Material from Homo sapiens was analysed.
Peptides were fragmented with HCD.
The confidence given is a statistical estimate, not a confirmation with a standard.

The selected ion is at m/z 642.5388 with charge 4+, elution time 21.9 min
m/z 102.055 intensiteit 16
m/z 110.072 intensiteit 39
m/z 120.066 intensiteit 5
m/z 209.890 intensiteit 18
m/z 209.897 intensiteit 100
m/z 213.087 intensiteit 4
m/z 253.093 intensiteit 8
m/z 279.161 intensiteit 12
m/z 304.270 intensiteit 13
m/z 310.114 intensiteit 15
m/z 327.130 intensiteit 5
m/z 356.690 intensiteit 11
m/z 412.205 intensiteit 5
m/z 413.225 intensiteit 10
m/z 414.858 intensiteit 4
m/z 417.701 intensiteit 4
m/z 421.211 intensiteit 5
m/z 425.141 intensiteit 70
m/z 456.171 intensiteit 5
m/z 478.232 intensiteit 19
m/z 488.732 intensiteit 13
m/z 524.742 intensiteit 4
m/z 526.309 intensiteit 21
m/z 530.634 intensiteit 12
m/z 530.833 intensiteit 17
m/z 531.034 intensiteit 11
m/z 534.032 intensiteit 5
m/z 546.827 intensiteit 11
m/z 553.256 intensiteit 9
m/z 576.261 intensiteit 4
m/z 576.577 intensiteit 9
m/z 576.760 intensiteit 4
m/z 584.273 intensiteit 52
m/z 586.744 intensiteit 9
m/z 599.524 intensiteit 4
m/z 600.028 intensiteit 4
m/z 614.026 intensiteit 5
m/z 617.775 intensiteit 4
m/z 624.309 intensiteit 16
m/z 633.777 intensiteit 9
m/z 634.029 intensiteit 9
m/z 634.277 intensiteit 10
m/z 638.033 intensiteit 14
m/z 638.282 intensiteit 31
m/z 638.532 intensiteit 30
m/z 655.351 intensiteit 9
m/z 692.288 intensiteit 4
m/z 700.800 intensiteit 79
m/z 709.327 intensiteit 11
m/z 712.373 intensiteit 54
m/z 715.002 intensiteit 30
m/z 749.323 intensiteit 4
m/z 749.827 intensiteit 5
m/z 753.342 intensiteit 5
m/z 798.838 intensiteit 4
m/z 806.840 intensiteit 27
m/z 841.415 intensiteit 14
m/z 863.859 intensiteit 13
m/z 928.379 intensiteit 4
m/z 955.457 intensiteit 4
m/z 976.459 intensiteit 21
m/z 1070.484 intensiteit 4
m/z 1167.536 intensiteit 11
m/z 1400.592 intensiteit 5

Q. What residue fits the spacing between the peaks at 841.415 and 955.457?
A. Subtraction gives 114.042, which matches the residue mass of asparagine (N) (114.043).

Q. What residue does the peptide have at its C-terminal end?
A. That is threonine (T).

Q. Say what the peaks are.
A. {"y1 +T": 120.066, "y3 +RH": 413.225, "y4 +L": 526.309, "y5 +E": 655.351, "y6 +G": 712.373, "y6^2": 356.690, "y7 +E": 841.415, "y7^2": 421.211, "y8 +N": 955.457, "y8^2": 478.232, "y9 +D": 1070.484, "y10 +P": 1167.536, "y10^2": 584.273, "y19^3": 715.002, "y20^3 +D": 753.342, "y21^4 +H": 599.524, "b3 +N[+0.9840]GH": 310.114, "b4 +D": 425.141, "b11^2": 586.744, "b13 +LD": 1400.592, "b13^2": 700.800, "b14^2 +P": 749.323, "b15^2 +D": 806.840, "b16^2 +N": 863.859, "b17^2 +E": 928.379, "y1-H2O": 102.055, "y7-H2O^2": 412.205, "b12-H2O^2": 634.277, "b13-NH3^2": 692.288, "prec-H2O^4": 638.033, "prec-NH3^4": 638.282, "internal DP": 213.087, "internal HD": 253.093, "internal PDN": 327.130, "internal PDNE": 456.171, "imm H": 110.072, "prec-NH3^4 iso1": 638.532, "b14^2 iso1": 749.827}

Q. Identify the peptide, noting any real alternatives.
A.
  N[+0.9840]GHDPGRGHQDLDPDNEGELRHT (almost certain)